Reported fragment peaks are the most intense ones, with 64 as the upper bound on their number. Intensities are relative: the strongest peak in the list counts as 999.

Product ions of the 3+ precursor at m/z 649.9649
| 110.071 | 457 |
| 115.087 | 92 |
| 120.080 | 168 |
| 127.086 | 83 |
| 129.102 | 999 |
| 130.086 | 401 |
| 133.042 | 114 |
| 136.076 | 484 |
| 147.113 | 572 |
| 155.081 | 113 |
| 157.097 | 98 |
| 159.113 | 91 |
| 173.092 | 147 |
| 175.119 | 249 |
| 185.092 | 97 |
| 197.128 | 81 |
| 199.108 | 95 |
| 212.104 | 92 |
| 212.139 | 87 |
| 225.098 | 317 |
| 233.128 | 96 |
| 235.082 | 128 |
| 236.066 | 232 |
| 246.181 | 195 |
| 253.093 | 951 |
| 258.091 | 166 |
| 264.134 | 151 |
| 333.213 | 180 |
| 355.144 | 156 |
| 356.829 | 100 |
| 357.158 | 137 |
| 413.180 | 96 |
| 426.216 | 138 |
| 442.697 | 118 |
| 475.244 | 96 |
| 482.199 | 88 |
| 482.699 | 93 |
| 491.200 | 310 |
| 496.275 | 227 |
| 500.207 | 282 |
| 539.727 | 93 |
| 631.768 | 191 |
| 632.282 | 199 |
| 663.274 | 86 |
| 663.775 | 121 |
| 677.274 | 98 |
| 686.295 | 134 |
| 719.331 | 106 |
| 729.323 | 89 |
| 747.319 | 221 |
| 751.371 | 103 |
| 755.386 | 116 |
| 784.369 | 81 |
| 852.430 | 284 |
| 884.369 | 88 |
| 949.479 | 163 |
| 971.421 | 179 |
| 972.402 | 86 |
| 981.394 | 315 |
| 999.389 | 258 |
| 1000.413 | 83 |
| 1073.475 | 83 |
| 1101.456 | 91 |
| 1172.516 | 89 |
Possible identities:
- DHQGRAC(+57.02)SSPPC(+57.02)VYSVK, secure
Mods: carbamidomethylation on C7 and carbamidomethylation on C12
Theoretical neutral mass: 1946.8727 Da
Precursor error: +0.1 ppm
Cleavages seen: 9 of 16
Precursor neutral mass: 1946.873 Da
Order not fixed by the main ion series: D1-H2, G4-S9, P11-C12
Fragment ions: 147.113 -> y1, 246.181 -> y2, 333.213 -> y3, 496.275 -> y4, 852.430 -> y7, 949.479 -> y8, 475.244 -> y8^2, 784.369 -> y14^2, 253.093 -> b2, 500.207 -> b9^2, 677.274 -> b12^2, 129.102 -> y1-H2O, 130.086 -> y1-NH3, 235.082 -> b2-H2O, 981.394 -> b9-H2O, 491.200 -> b9-H2O^2, 539.727 -> b10-H2O^2, 225.098 -> a2, 157.097 -> int. SP-CO, 185.092 -> int. SP, 258.091 -> int. PC(+57.02), 355.144 -> int. PPC(+57.02), 357.158 -> int. PC(+57.02)V, 110.071 -> immonium H, 133.042 -> immonium C(cam), 136.076 -> immonium Y

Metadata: Sample conditions: run type: standard. For these spectra the fragmentation method was HCD. Origin: chemical peptide synthesis.